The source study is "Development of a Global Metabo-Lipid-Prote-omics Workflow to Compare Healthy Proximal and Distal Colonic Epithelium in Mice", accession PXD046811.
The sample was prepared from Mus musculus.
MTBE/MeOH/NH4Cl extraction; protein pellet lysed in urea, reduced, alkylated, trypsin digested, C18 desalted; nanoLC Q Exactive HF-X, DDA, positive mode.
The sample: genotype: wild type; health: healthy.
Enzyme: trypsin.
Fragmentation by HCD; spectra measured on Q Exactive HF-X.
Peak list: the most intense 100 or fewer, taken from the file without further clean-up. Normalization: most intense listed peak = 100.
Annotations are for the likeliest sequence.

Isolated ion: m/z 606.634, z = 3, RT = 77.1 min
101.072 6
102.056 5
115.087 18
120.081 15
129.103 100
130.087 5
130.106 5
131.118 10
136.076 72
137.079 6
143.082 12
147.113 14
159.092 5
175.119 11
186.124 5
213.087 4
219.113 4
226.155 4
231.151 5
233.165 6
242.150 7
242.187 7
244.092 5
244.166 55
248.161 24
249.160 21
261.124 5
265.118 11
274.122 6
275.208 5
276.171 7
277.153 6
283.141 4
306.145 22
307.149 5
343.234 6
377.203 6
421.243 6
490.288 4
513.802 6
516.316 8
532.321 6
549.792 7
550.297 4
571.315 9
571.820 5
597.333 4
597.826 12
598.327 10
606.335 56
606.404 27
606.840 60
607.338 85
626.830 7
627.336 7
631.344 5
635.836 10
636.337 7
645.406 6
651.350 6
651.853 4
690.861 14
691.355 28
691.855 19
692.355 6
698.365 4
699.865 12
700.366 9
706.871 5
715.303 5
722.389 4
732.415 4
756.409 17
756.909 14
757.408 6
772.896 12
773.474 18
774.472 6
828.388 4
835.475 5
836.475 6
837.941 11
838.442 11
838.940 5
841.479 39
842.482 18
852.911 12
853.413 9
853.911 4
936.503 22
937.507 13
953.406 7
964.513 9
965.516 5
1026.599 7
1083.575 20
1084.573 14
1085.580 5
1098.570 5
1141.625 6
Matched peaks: 852.91 -> y14++ | 772.90 -> y13++ | 175.12 -> y1 | 853.41 -> y14++ isotope | 274.12 -> b2 | 101.07 -> imm(Q) | 532.32 -> y4 | 645.41 -> y5 | 651.35 -> y11++ | 159.09 -> imm(W) | 706.87 -> y12-NH3++ | 853.91 -> y14++ 2nd isotope | 651.85 -> y11++ isotope
Call: IC(cam)DQWDNLGALTQKR
Conf.: strong
Cleavages seen: 6 of 14; Protein match: Alpha-actinin-1 (Actn1, Q7TPR4); Residues the ladder does not order: D3-Q4, W5-A10, T12-K14
Probably co-isolated: KFGFEIIETK (2+), giving 147.11 -> y1 | 248.16 -> y2 | 276.17 -> b2 | 377.20 -> y3 | 490.29 -> y4 | 722.39 -> b6 | 732.42 -> y6 | 835.48 -> b7 | 936.50 -> y8 | 964.51 -> b8 | 1083.58 -> y9